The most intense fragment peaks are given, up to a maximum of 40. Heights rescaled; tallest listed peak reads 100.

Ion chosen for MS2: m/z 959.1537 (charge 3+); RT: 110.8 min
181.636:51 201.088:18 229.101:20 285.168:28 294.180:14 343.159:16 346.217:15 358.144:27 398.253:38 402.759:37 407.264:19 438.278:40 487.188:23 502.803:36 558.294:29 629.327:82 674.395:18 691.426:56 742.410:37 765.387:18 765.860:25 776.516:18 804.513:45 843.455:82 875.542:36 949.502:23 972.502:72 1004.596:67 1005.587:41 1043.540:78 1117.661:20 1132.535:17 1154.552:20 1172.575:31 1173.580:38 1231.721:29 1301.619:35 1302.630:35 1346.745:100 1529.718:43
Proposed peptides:
#1 QRIPPVLAELNDPMEEAETIAN(-nh3)ASGVK - leaning, 70%
Observed mass: 2874.439 Da
Peak labels:
181.636 51 unassigned
201.088 18 int(AE)
229.101 20 int(PM)
285.168 28 b2
294.180 14 int(PPV)
343.159 16 unassigned
346.217 15 b6^2
358.144 27 int(PME)
398.253 38 b3
402.759 37 b7^2
407.264 19 int(IPPV)
438.278 40 b8^2
487.188 23 int(PMEE)
502.803 36 b9^2
558.294 29 y6
629.327 82 y7
674.395 18 b6-NH3
691.426 56 b6
742.410 37 y8
765.387 18 unassigned
765.860 25 unassigned
776.516 18 a7
804.513 45 b7
843.455 82 y9
875.542 36 b8
949.502 23 unassigned
972.502 72 y10
1004.596 67 b9
1005.587 41 unassigned
1043.540 78 y11
1117.661 20 b10
1132.535 17 unassigned
1154.552 20 unassigned
1172.575 31 y12
1173.580 38 y12+i
1231.721 29 b11
1301.619 35 y13
1302.630 35 y13+i
1346.745 100 b12
1529.718 43 y15

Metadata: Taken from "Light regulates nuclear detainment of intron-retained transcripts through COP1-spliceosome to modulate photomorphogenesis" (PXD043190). Sampled organism(s): Arabidopsis thaliana. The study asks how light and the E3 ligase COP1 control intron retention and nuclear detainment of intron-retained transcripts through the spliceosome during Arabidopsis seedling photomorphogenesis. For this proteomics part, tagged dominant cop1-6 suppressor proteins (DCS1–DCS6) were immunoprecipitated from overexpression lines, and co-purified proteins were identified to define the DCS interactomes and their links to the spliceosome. Sample conditions: genotype: DCS2 overexpression (YFP tag); treatment: immunoprecipitation bait DCS2 (YFP tag). Enzyme: trypsin. Tandem mass spectra were obtained on Orbitrap Fusion by means of HCD fragmentation.